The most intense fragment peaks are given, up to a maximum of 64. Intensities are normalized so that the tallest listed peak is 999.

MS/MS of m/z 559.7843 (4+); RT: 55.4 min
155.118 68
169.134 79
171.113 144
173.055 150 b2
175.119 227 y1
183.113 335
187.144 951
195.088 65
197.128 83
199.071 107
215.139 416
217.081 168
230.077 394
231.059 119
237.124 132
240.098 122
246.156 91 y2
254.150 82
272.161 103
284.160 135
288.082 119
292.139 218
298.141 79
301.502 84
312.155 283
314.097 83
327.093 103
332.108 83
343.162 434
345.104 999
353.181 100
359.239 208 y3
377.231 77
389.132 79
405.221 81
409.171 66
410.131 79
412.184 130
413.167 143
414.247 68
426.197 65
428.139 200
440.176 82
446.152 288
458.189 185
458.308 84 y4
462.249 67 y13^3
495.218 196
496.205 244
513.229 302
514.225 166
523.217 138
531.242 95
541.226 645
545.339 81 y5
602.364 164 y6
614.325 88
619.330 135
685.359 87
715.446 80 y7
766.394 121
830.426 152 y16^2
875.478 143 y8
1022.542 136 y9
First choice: GDPGHLGFAAGPHFC(+57.02)LGSVLAR (prob. 0.90)
Modified residues: carbamidomethylation on C15
Molecular formula: C100H150N30O27S
Error: +3.3 ppm
Protein: Putative cytochrome P450 (cyp0831, Q70AR7)
Position in protein: 334-355
Species: Streptomyces peucetius
Observed mass: 2235.108 Da
Stretches of unproven order: G1-D2, P3-L6, G7-A9, A10-H13

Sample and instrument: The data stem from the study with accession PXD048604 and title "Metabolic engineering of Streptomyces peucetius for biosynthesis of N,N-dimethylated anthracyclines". Taxonomy: Streptomyces peucetius subsp. caesius. Enzyme used for proteolysis: trypsin. Tandem mass spectra were obtained on Q Exactive HF by means of HCD fragmentation.